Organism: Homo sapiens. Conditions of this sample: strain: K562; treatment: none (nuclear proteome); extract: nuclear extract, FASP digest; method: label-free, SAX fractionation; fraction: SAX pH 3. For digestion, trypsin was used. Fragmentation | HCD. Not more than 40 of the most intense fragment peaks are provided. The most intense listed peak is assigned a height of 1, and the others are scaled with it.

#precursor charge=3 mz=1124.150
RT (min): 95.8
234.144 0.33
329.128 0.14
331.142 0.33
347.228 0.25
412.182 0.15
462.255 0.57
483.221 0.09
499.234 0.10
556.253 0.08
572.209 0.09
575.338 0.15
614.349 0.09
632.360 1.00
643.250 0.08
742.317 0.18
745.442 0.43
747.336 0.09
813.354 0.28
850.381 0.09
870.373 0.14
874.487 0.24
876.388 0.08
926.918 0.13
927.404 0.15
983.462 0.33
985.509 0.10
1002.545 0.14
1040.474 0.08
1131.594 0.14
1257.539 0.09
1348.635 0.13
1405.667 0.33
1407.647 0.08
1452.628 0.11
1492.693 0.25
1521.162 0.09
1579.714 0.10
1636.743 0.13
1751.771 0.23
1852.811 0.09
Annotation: y2+ +SK at 234.144, y3+ +L at 347.228, y4+ +D at 462.255, y5+ +L at 575.338, y6+ +G at 632.360, y7+ +L at 745.442, y8+ +E at 874.487, y9+ +Q at 1002.545, y10+ +E at 1131.594, y12+ +GC[Carbamidomethyl] at 1348.635, y13+ +G at 1405.667, y14+ +S at 1492.693, y15+ +S at 1579.714, y16+ +G at 1636.743, y17+ +N[Deamidated] at 1751.771, y17++ at 876.388, y18+ +T at 1852.811, y18++ at 926.918, b3+ +AVC[Carbamidomethyl] at 331.142, b5+ +PA at 499.234, b6+ +G at 556.253, b8+ +GE at 742.317, b9+ +A at 813.354, b10+ +G at 870.373, b11+ +L at 983.462, b12+ +G at 1040.474, b14+ +GC[Carbamidomethyl] at 1257.539, y6-H2O+ at 614.349, y9-NH3+ at 985.509, internal-C[Carbamidomethyl]PA at 329.128, internal-PAGGE at 412.182, internal-PAGGEA at 483.221
Leading candidate: AVC[Carbamidomethyl]PAGGEAGLGGC[Carbamidomethyl]SSSTN[Deamidated]GSSGGC[Carbamidomethyl]EQELGLDLSK
Est. probability: 99%
Mods: carbamidomethylation on C3, carbamidomethylation on C14, deamidation on N19 and carbamidomethylation on C25 | Formula: C132H216N40O57S3 | Intensity explained: 90% | Backbone bonds with an ion: 25 of 34 | From protein: Hypermethylated in cancer 2 protein (HIC2, Q96JB3) | Residues: 217-251 | Neutral mass: 3369.428 Da | Residues the ladder does not order: A1-C3, P4-A5, G7-E8, G13-C14, G24-C25, S34-K35